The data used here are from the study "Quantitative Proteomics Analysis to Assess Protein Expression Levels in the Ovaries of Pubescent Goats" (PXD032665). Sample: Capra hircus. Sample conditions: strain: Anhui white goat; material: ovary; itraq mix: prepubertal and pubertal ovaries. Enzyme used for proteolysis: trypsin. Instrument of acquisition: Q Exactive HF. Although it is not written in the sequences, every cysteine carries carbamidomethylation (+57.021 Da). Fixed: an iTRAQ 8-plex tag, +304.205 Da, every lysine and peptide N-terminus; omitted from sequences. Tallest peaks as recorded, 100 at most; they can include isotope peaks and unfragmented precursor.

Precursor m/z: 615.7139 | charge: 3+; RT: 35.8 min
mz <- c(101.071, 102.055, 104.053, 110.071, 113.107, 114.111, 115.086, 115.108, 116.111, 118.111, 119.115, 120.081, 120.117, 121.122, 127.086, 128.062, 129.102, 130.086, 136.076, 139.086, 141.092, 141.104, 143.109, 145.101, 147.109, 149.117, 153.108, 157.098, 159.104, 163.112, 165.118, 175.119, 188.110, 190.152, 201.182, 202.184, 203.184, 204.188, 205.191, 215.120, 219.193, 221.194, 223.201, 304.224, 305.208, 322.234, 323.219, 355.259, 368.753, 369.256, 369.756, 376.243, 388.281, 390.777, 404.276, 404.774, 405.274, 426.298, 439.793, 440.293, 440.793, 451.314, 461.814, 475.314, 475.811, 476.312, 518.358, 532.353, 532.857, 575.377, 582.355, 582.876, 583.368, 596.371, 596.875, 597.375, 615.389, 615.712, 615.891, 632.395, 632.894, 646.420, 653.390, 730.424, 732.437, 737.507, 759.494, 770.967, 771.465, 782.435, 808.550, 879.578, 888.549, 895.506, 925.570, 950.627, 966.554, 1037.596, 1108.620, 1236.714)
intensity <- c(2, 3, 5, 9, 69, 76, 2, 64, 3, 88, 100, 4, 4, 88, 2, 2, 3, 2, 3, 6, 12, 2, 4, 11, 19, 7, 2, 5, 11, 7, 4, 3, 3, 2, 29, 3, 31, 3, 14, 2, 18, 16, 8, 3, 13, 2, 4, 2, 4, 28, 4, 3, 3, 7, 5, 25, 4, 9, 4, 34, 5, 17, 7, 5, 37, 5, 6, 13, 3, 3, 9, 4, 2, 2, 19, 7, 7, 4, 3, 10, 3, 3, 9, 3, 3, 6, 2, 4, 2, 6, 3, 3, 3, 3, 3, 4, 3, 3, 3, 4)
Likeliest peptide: KAAALEAMK [confident]
Modified residues: only the fixed ones | Elemental formula: C61[13C]21H145N20[15N]3O21S | Calculated mass: 1844.1322 Da | Bonds covered: 8 of 8 | Residues the ladder does not order: none
Ion assignments: immonium E 102.055, immonium M 104.053, reporter ion 113.107, reporter ion 114.111, reporter ion 115.108, reporter ion 116.111, reporter ion 118.111, reporter ion 119.115, reporter ion 120.117, reporter ion 121.122, whole tag 305.208, b1^2 369.256, b1^2 iso1 369.756, b2^2 404.774, b2^2 iso1 405.274, b3^2 440.293, b3^2 iso1 440.793, y1 451.314, b4^2 475.811, b4^2 iso1 476.312, b5^2 532.353, b5^2 iso1 532.857, y2 582.355, b6^2 596.875, b6^2 iso1 597.375, precursor^3 615.712, b7^2 632.395, b7^2 iso1 632.894, y3 653.390, b1 737.507, y4 782.435, b2 808.550, b3 879.578, y5 895.506, b4 950.627, y6 966.554, y7 1037.596, y8 1108.620